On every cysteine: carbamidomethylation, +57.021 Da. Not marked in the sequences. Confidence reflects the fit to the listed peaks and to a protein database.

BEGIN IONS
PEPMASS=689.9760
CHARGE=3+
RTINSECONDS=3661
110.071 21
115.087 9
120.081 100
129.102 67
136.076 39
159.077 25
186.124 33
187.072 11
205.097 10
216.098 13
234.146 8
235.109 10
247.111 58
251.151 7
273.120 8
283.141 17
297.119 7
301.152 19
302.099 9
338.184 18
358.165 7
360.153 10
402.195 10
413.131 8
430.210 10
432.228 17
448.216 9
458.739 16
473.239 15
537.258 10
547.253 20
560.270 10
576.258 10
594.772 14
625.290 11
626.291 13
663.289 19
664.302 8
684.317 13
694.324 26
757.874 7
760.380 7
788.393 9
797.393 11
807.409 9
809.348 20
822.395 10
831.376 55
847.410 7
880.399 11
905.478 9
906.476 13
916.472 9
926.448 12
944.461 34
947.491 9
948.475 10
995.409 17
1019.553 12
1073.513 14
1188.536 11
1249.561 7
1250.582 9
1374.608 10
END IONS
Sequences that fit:
1) FGSFHSPALEDADFDGKPM (secure)
Modified residues: none
Calculated monoisotopic mass: 2066.9044 Da
Explained intensity: 58%
Bond coverage: 12 of 18
Stretches of unproven order: F1-G2, S3-H5, P7-A8, G16-K17, P18-M19
Fragment assignments: y2 at 247.111, y4 at 432.228, y5 at 547.253, y6 at 694.324, y7 at 809.348, y8 at 880.399, y9 at 995.409, b2 at 205.097, b5 at 576.258, b6 at 663.289, b8 at 831.376, b9 at 944.461, b10 at 1073.513, b10++ at 537.258, b11 at 1188.536, b11++ at 594.772, b13 at 1374.608, b9-H2O at 926.448, a9 at 916.472, internal DA-CO at 159.077, internal GK at 186.124, internal DA at 187.072, internal SF at 235.109, internal DGK at 301.152, internal DAD at 302.099, internal FDGK at 448.216, immonium H at 110.071, immonium F at 120.081

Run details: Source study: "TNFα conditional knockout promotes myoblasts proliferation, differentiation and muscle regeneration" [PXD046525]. The material is from Mus musculus. Sample conditions: material: primary myoblasts; genotype: floxed control (Tnf flox); time: 2 days differentiation; extract: nuclear protein fraction. The peptides come from proteins digested with trypsin. Run on Orbitrap Exploris 480, fragmented with HCD.